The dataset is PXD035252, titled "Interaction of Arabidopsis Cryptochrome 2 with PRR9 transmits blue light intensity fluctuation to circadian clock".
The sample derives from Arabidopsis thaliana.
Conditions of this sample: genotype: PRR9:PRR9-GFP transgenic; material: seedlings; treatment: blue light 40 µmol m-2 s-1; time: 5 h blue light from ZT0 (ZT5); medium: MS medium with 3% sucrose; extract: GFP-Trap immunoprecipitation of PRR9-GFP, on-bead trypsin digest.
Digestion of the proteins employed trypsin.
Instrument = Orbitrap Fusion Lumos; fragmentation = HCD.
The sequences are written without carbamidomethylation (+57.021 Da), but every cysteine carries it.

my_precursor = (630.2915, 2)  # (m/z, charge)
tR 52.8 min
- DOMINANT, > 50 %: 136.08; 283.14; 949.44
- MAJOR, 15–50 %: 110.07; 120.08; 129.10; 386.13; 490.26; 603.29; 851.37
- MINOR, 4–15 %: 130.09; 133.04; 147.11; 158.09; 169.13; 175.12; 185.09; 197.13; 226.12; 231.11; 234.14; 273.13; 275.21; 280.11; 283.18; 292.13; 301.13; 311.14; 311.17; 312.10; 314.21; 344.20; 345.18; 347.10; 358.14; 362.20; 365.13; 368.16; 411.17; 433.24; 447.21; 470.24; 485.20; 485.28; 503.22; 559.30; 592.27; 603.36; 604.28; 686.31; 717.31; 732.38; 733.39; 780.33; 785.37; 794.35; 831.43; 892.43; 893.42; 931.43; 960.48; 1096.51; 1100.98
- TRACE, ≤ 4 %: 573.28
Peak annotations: 147.11 [y(1)]; 234.14 [y(2)]; 362.20 [y(3)]; 433.24 [y(4)]; 490.26 [y(5)]; 732.38 [y(7)]; 892.43 [y(8)]; 949.44 [y(9)]; 1096.51 [y(10)]; 311.14 [b(2)]; 368.16 [b(3)]; 129.10 [y(1)-H2O]; 130.09 [y(1)-NH3]; 344.20 [y(3)-H2O]; 345.18 [y(3)-NH3]; 931.43 [y(9)-H2O]; 283.14 [a(2)]; 347.10 [internal-GCE]; 365.13 [internal-FGC]; 120.08 [F immonium]; 133.04 [C(cam) immonium]; 136.08 [Y immonium]
Plausible peptides:
* YFGCELGAQSK | 99%
Modified residues: only the fixed ones
Chemical formula: C55H82N14O18S
Calculated monoisotopic mass: 1258.5652 Da
Precursor mass error: +2.6 ppm
Explained intensity: 59%
Bond coverage: 9 of 10
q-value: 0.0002